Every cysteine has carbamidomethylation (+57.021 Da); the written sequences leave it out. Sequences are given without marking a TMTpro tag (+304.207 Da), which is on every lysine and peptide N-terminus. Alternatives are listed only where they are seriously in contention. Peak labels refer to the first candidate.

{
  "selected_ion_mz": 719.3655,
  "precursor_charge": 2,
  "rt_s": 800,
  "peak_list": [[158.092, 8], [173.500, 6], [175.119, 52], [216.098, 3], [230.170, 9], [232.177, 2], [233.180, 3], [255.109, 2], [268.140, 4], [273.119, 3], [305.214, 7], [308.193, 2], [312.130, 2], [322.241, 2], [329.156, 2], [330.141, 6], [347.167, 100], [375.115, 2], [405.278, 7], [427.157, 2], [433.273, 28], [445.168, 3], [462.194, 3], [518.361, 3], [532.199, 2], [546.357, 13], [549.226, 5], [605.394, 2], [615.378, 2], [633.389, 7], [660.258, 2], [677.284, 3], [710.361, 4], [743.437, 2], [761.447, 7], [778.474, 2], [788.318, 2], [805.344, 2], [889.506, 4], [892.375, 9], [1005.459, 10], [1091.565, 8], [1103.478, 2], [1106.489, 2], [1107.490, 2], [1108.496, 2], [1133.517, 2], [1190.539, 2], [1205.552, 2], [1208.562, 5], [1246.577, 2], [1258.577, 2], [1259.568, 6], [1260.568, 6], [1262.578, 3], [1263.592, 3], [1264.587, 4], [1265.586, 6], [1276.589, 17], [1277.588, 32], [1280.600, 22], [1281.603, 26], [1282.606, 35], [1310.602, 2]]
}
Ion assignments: y1-NH3 158.09, y1 175.12, int(SQ) 216.10, y2-NH3 273.12, tag ion 305.21, y3-H2O 329.16, y3-NH3 330.14, y3 347.17, int(SDGD) 375.12, a1 405.28, b1 433.27, y4-NH3 445.17, y4 462.19, a2 518.36, y5-NH3 532.20, b2 546.36, y5 549.23, a3 605.39, b3-H2O 615.38, b3 633.39, y6-NH3 660.26, y6 677.28, precursor-H2O²⁺ 710.36, b4-H2O 743.44, b4 761.45, y7-NH3 788.32, y7 805.34, b5 889.51, y8 892.38, y9 1005.46, b7 1091.57, b9-NH3 1246.58
Proposed peptide: QLSQQSDGDR (99%)
Mods: only the fixed ones
Monoisotopic mass: 1436.7180 Da
Mass error: -1.1 ppm
Backbone bonds with an ion: 8 of 9
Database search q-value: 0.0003
Species: Rattus norvegicus
Precursor neutral mass: 1436.716 Da
Stretches of unproven order: G8-D9

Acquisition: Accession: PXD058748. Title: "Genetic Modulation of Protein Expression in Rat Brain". Derived from Rattus norvegicus. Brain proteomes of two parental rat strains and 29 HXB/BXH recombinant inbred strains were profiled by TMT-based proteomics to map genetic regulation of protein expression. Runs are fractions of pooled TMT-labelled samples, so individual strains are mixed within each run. Sample details: material: whole brain. Protease used: trypsin. Setup: Orbitrap Fusion, HCD.